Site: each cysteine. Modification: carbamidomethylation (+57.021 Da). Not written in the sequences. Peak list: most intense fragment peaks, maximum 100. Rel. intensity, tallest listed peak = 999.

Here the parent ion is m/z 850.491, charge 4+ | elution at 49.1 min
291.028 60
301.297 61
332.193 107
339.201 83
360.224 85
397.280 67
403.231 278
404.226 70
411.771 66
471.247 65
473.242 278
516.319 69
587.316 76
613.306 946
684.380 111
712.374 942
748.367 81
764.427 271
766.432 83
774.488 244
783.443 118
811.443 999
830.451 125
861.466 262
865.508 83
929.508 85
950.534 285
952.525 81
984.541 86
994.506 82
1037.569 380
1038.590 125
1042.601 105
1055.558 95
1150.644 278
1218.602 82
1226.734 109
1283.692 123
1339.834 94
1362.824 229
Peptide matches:
#1 RGDGLNVVPFIDIMLVLLAIVLSVSTFIAQGK	90%
Mods: none
Calculated monoisotopic mass: 3397.9411 Da
Matched intensity: 73%
Backbone bonds with an ion: 13 of 31
Precursor neutral mass: 3397.935 Da
Order not fixed by the main ion series: R1-N6, P9-F10, I11-D12, I13-A19, I20-V21, V24-S25, T26-F27, Q30-K32
Assigned peaks: y3+ = 332.193; internal-VLLA = 397.280; y4+ = 403.231; internal-PFID = 473.242; y5+ = 516.319; b6+ = 613.306; a7+ = 684.380; b7+ = 712.374; y7+ = 764.427; b8+ = 811.443; b16-H2O++ = 861.466; y9+ = 950.534; y10+ = 1037.569; b10+ = 1055.558; y11+ = 1150.644; b12+ = 1283.692; y13+ = 1362.824

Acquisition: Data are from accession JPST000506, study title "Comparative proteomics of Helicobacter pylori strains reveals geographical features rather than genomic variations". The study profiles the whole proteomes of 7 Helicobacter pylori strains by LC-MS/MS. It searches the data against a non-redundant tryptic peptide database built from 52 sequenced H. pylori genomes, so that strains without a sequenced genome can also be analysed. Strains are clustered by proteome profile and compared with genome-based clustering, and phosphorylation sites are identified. Sample details: organism: Helicobacter pylori. Enzyme used for proteolysis: trypsin.